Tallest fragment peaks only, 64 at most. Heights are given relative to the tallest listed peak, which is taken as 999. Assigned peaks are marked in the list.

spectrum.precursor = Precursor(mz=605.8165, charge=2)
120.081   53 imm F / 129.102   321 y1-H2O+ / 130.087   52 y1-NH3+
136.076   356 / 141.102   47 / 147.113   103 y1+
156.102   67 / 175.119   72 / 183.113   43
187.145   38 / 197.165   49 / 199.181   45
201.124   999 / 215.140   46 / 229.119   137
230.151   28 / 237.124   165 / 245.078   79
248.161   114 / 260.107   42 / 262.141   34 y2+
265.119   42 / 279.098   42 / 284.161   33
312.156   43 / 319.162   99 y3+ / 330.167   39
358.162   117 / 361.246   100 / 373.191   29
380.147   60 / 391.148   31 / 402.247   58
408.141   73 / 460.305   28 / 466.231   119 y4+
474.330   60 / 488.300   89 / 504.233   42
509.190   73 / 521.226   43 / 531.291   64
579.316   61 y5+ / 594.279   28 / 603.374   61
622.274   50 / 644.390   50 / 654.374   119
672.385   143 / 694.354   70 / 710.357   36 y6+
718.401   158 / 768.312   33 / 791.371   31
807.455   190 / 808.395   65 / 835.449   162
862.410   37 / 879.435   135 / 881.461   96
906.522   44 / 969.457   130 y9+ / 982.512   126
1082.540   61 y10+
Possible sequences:
* KLGAMMLFGDK (confidence 90%)
* DITYDELLTK (confidence 5%)
Mods: none
Matched intensity: 18%
Cleavages seen: 8 of 10
Source protein: Alanine--tRNA ligase (alaS, Q8RFJ8)
Species: Fusobacterium nucleatum
Further peaks fit a co-eluting peptide: RLFAPSYVANYENLR, 3+, precursor 604.99. Ions: 175.119 (y1+); 402.247 (y3+); 488.300 (b4+); 531.291 (y4+); 672.385 (b6+); 694.354 (y5+); 808.395 (y6+); 835.449 (b7+); 879.435 (y7+)

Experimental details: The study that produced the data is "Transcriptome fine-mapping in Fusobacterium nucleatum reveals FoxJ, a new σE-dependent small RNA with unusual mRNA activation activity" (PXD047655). Species of origin: Fusobacterium nucleatum subsp. nucleatum ATCC 23726. Recorded for this sample: strain: ATCC 23726; material: cells; genome: NZ_CP028109.1. Digestion of the proteins employed trypsin. Setup: Orbitrap Fusion, HCD.